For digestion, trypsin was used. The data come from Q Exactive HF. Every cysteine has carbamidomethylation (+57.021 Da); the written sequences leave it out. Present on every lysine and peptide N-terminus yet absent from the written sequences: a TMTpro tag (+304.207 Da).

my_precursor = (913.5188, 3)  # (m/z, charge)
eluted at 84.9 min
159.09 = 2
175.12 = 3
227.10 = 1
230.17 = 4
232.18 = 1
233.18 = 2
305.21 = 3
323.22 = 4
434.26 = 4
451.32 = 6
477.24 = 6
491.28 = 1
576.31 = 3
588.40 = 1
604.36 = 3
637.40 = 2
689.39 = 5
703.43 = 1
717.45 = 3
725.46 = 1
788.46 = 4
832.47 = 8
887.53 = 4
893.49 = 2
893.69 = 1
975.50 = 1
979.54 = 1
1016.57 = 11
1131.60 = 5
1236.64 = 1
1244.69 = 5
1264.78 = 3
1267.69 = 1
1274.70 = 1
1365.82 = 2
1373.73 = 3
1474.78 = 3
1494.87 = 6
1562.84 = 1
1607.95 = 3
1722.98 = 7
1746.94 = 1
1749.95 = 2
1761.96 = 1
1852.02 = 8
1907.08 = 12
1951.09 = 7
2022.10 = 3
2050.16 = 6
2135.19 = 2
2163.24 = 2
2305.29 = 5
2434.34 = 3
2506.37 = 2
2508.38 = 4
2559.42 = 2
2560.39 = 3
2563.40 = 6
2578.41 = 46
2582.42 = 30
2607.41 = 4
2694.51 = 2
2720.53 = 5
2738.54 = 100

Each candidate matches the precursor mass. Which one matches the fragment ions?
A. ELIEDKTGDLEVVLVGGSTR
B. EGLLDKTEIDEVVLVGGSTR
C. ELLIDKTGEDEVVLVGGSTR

B

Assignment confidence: 99%
Peak assignments: y1 +R (175.12) | y5 (477.24) | y6 +V (576.31) | y7 +L (689.39) | y8 +V (788.46) | y9 +V (887.53) | y10 +E (1016.57) | y11 +D (1131.60) | y12 +I (1244.69) | y13 +E (1373.73) | y14 +T (1474.78) | y15 +K (1907.08) | y16 +D (2022.10) | y17 +L (2135.19) | y19 +GL (2305.29) | b1 +E (434.26) | b2 +G (491.28) | b3 +L (604.36) | b4 +L (717.45) | b5 +D (832.47) | b6 +K (1264.78) | b7 +T (1365.82) | b8 +E (1494.87) | b9 +I (1607.95) | b10 +D (1722.98) | b11 +E (1852.02) | b12 +V (1951.09) | b13 +V (2050.16) | b14 +L (2163.24) | prec (2738.54) | intact tag (305.21)